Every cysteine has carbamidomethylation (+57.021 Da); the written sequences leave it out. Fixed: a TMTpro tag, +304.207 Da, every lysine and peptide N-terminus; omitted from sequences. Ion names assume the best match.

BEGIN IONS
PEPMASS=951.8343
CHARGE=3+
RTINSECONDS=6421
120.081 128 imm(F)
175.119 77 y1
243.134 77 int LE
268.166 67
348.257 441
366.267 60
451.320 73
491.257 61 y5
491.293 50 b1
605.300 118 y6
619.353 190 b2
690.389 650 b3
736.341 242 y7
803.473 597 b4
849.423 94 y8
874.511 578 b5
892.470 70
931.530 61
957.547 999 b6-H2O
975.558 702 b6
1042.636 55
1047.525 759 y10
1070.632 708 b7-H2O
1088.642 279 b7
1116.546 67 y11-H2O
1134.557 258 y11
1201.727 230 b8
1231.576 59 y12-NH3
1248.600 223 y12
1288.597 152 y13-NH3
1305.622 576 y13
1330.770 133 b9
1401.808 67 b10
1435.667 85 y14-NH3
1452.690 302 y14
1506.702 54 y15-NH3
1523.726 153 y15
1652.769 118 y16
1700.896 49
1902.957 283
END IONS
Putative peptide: WQALATLLEAFGNSPTIMNGSATR [0.99]
Mods: only the fixed ones; Calculated mass: 2852.4816 Da; Mass error: -0.2 ppm; Intensity explained: 88%; Species: Rattus norvegicus; Measured neutral mass: 2852.481 Da; Order not shown by the fragments: P15-T16, G20-T23

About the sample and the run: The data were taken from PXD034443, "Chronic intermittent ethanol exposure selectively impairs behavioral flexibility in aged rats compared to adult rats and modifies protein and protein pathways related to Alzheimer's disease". The biological material was derived from Rattus norvegicus. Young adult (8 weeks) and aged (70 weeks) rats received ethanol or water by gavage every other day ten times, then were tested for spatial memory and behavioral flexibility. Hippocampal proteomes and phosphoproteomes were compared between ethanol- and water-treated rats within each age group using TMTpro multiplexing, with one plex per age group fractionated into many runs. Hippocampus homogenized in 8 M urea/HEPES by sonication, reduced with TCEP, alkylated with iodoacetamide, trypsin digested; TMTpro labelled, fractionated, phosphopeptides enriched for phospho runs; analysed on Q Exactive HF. Sample details: material: hippocampus; time: young adult (8 weeks old at start); tmt mix: ethanol gavage and water gavage rats; fraction: 12. The protease here was trypsin. The spectra were recorded on Q Exactive HF.